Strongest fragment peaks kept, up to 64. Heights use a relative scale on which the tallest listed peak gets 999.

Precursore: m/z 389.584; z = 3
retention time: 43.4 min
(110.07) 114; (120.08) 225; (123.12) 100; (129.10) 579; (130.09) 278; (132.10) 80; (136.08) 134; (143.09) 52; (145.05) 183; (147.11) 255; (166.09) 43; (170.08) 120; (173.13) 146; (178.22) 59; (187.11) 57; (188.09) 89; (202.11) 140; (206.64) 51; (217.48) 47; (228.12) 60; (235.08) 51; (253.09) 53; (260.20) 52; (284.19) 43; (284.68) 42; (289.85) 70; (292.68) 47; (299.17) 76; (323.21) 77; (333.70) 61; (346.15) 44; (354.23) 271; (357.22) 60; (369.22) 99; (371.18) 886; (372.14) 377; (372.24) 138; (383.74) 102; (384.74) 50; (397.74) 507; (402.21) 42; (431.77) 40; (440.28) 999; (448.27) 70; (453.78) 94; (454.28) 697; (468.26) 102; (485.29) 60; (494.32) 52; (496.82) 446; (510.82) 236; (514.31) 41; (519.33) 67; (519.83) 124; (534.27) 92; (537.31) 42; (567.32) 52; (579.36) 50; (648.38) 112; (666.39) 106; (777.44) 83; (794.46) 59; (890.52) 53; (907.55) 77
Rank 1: RVRVPEGLLK
Assignment confidence: confident, 99%
Other contenders: none found
Elemental formula: C52H95N17O13
Calculated monoisotopic mass: 1165.7295 Da
Backbone bonds with an ion: 5 of 9
Organism: Homo sapiens
Fragment assignments: 120.08 = b2-17^2 | 129.10 = y1-18 | 130.09 = y1-17 | 147.11 = y1 | 206.64 = b3^2 | 260.20 = y2 | 369.22 = b6^2 | 397.74 = b7^2 | 454.28 = b8^2 | 494.32 = b4-17 | 510.82 = b9^2 | 777.44 = b7-17 | 794.46 = b7 | 890.52 = b8-17 | 907.55 = b8

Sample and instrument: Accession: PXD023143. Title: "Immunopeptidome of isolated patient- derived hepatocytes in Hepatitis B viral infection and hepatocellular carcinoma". The sample was prepared from Homo sapiens. Experimental condition: extract: HLA-I bound peptides (immunoprecipitation). These are peptides measured without any protease digest. Measured on Orbitrap Fusion Lumos (HCD).